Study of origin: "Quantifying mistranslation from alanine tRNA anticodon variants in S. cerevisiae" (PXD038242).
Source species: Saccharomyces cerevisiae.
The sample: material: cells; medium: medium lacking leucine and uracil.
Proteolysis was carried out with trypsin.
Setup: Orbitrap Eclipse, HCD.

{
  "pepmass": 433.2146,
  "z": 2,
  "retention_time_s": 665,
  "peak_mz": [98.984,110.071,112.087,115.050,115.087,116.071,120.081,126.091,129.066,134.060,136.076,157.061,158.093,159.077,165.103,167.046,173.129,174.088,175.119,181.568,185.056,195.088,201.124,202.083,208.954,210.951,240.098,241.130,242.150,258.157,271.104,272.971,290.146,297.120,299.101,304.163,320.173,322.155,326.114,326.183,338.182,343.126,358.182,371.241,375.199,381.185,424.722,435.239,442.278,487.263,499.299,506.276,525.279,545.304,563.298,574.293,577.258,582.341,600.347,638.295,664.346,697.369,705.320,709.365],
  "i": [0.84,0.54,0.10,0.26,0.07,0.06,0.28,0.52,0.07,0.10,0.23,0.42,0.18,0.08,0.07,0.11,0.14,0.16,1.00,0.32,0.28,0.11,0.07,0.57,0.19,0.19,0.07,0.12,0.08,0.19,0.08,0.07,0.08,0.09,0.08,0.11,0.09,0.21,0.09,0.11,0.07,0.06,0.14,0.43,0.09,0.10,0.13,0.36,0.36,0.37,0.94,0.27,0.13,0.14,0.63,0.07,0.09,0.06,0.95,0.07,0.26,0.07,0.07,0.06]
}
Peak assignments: 175.12 = y_1+ +R; 322.16 = y_2+ +M[Oxidation]; 435.24 = y_3+ +L; 506.28 = y_4+ +A; 563.30 = y_5+ +G; 664.35 = y_6+ +T; 202.08 = b_2+ +SN; 158.09 = y_1-NH3+; 258.16 = y_2-CH4SO+; 371.24 = y_3-CH4SO+; 442.28 = y_4-CH4SO+; 499.30 = y_5-CH4SO+; 600.35 = y_6-CH4SO+; 381.19 = y_7-NH3++; 185.06 = b_2-NH3+; 343.13 = b_4-NH3+; 174.09 = a_2+; 242.15 = internal GAL; 112.09 = imm. R-NH3
Interpretation: SNTGALM[Oxidation]R (confidence 99%)
PTMs: oxidation on M7
Calculated mass: 864.4124 Da
Precursor mass error: +2.6 ppm
Bonds covered: 6 of 7
Observed mass: 864.415 Da
Order taken from the database: S1-N2